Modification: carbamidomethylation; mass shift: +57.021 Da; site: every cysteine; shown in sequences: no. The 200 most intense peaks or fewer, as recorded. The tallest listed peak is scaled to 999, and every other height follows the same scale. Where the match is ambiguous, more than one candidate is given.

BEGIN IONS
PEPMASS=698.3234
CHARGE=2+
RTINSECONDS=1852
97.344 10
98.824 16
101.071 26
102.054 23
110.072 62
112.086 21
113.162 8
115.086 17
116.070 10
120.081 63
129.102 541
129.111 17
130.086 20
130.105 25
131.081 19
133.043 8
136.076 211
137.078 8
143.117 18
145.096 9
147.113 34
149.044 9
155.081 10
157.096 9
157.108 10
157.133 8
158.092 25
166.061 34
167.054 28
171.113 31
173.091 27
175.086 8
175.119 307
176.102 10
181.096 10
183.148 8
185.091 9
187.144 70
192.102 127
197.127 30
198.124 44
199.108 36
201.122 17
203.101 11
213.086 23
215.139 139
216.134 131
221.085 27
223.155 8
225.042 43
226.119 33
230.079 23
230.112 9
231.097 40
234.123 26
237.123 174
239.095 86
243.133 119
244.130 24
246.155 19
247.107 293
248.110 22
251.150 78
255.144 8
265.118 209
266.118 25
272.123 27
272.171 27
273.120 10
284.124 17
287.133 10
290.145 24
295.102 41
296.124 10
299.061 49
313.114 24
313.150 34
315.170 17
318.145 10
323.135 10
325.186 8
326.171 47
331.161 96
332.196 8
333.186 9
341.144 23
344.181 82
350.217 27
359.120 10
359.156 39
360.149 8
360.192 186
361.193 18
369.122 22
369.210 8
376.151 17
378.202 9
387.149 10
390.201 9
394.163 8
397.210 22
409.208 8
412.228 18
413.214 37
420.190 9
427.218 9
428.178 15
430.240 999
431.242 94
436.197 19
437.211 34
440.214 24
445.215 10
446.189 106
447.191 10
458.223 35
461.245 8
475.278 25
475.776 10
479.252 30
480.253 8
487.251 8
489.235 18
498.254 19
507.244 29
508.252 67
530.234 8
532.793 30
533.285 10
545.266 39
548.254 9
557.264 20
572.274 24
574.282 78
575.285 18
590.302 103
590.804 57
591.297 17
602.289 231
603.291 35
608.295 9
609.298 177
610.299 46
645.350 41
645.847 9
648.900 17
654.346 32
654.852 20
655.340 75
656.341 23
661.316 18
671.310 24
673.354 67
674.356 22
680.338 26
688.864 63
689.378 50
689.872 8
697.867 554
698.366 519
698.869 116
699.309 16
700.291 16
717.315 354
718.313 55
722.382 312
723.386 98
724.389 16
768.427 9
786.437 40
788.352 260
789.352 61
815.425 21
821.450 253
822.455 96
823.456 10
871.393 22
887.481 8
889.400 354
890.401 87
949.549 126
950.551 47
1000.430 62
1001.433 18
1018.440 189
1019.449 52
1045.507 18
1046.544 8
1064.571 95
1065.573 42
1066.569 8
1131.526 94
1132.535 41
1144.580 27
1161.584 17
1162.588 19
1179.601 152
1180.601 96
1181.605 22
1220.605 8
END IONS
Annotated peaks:
102.054  imm. E
112.086  imm. R-NH3
136.076  imm. Y
137.078  imm. Y 13C
145.096  int TA-CO
155.081  int TA-H2O
157.096  int PS-CO
157.108  y1-H2O
158.092  y1-NH3
173.091  int TA
175.119  y1
185.091  int PS
187.144  int TL-CO
197.127  int TL-H2O
203.101  int ET-CO
213.086  int DP
215.139  int TL
231.097  int ET
237.123  a2
243.133  int LE
246.155  y2
247.107  b2-H2O
248.110  b2-H2O 13C
265.118  b2
326.171  int TLE-H2O
333.186  y3
344.181  int TLE
359.120  int AN(deam)GD
360.192  b3-H2O
361.193  b3-H2O 13C
378.202  b3
412.228  y4-H2O
413.214  y4-NH3
430.240  y4
431.242  y4 13C
436.197  y9-H2O^2+
479.252  a4
480.253  a4 13C
489.235  b4-H2O
507.244  b4
545.266  y5
557.264  y11-H2O^2+
602.289  y6
603.291  y6 13C
608.295  b5
661.316  b6-H2O
700.291  y7-NH3
717.315  y7
718.313  y7 13C
788.352  y8
789.352  y8 13C
871.393  y9-H2O
889.400  y9
890.401  y9 13C
1000.430  y10-H2O
1001.433  y10-H2O 13C
1018.440  y10
1019.449  y10 13C
1131.526  y11
1132.535  y11 13C
Leading candidate: YTLETAN(deam)GDPSAR (prob. 99%)
Modifications: deamidation on N7
Intensity explained: 45%
Bonds covered: 11 of 12
Observed mass: 1394.632 Da
Stretches of unproven order: Y1-T2

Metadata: Sample origin: Moorella thermoacetica ATCC 39073. Conditions of this sample: strain: ATCC 39073; material: spores; treatment: sporulation at 55 °C; medium: meat liver agar; extract: total spore protein extract. Digestion enzyme: trypsin. MS/MS on Exactive Plus, fragmentation by HCD.